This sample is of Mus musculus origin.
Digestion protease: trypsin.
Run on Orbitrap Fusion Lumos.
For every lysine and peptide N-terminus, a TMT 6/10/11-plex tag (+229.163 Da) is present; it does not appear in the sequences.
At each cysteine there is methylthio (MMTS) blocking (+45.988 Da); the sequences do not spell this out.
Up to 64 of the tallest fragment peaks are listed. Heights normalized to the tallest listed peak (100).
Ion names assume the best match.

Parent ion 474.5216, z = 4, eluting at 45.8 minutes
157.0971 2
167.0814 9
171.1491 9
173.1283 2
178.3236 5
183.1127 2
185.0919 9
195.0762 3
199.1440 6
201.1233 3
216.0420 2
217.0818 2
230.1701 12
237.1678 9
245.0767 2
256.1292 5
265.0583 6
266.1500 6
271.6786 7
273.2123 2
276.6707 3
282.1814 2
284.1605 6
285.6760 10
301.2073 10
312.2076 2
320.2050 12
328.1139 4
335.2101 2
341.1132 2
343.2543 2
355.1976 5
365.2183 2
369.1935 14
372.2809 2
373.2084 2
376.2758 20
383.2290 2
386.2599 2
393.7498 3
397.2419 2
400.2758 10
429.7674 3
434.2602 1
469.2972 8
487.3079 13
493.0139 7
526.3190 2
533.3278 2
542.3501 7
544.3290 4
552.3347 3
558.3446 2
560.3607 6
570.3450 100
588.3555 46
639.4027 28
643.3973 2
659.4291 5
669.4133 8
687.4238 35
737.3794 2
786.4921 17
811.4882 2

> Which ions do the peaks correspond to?
b4-H2O (570.3450); b4 (588.3555); b5 (687.4238); y4-H3PO4 (639.4027); y1 (376.2758); b6 (786.4921); y4^2+ (369.1935); b3 (487.3079); whole tag (230.1701); y4-H3PO4^2+ (320.2050); b2 (400.2758); b1 (301.2073); y2^2+ (237.1678); internal-VV-CO (171.1491); b5-H2O (669.4133); b3-H2O (469.2972); y3-H3PO4^2+ (271.6786); y3-H3PO4 (542.3501); internal-VV (199.1440); a4 (560.3607); internal-PS[Phospho] (265.0583); a5 (659.4291); internal-TV (201.1233); internal-TV-H2O (183.1127); y6-H3PO4 (811.4882); y4 (737.3794); a2 (372.2809); internal-TV-CO (173.1283); a1 (273.2123); internal-VTTA (373.2084)

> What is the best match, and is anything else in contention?
AVSTVVVTTAPS[Phospho]PK 99%

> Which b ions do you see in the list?
b1, b2, b3, b4, b5 and b6.

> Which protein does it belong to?
Nuclear factor related to kappa-B-binding protein (Nfrkb, Q6PIJ4), residues 1277 to 1290.